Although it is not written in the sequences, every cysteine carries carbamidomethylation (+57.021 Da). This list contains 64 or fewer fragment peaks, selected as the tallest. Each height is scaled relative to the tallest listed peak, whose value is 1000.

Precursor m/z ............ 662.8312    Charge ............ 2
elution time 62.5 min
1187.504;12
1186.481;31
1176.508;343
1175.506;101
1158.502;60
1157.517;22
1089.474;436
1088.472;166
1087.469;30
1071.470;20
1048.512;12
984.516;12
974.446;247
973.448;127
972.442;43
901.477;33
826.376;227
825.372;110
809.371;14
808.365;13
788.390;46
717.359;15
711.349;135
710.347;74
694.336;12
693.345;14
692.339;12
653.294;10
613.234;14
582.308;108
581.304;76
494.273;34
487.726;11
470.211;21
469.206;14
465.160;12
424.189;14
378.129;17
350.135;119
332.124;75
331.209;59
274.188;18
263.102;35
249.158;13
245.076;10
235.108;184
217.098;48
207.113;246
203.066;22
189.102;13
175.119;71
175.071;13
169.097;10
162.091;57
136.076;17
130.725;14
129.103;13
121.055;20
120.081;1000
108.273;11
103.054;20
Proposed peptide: LYM(+15.99)IADNDVVR
P(correct): 0.90
Other candidates: n/a
PTMs: oxidation on M3
Precursor mass error: -1.1 ppm
Intensity explained: 5%
Measured neutral mass: 1323.648 Da
Order not shown by the fragments: L1-Y2, D6-V9
What each peak is:
1187.504;12 <?>
1186.481;31 <?>
1176.508;343 <?>
1175.506;101 <?>
1158.502;60 <?>
1157.517;22 <?>
1089.474;436 <?>
1088.472;166 <?>
1087.469;30 <?>
1071.470;20 <?>
1048.512;12 <y9>
984.516;12 <y9-CH4SO>
974.446;247 <?>
973.448;127 <?>
972.442;43 <?>
901.477;33 <y8>
826.376;227 <?>
825.372;110 <?>
809.371;14 <?>
808.365;13 <?>
788.390;46 <y7>
717.359;15 <y6>
711.349;135 <?>
710.347;74 <?>
694.336;12 <?>
693.345;14 <?>
692.339;12 <?>
653.294;10 <?>
613.234;14 <?>
582.308;108 <?>
581.304;76 <?>
494.273;34 <?>
487.726;11 <?>
470.211;21 <?>
469.206;14 <?>
465.160;12 <?>
424.189;14 <b3>
378.129;17 <?>
350.135;119 <?>
332.124;75 <?>
331.209;59 <?>
274.188;18 <y2>
263.102;35 <?>
249.158;13 <a2>
245.076;10 <?>
235.108;184 <?>
217.098;48 <?>
207.113;246 <?>
203.066;22 <?>
189.102;13 <?>
175.119;71 <y1>
175.071;13 <?>
169.097;10 <?>
162.091;57 <?>
136.076;17 <imm. Y>
130.725;14 <?>
129.103;13 <?>
121.055;20 <?>
120.081;1000 <?>
108.273;11 <?>
103.054;20 <?>
Probably mixed in: FSDFDESYGVR (2+), giving b2 235.108, y3 331.209, b3 350.135, y4 494.273, y5 581.304, y6 710.347, y7 825.372, y8 972.442, y9 1087.469

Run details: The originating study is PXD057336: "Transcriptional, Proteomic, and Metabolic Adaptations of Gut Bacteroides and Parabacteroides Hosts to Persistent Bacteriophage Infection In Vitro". Digestion of the proteins employed trypsin. Recorded with HCD fragmentation (instrument: Orbitrap Exploris 480).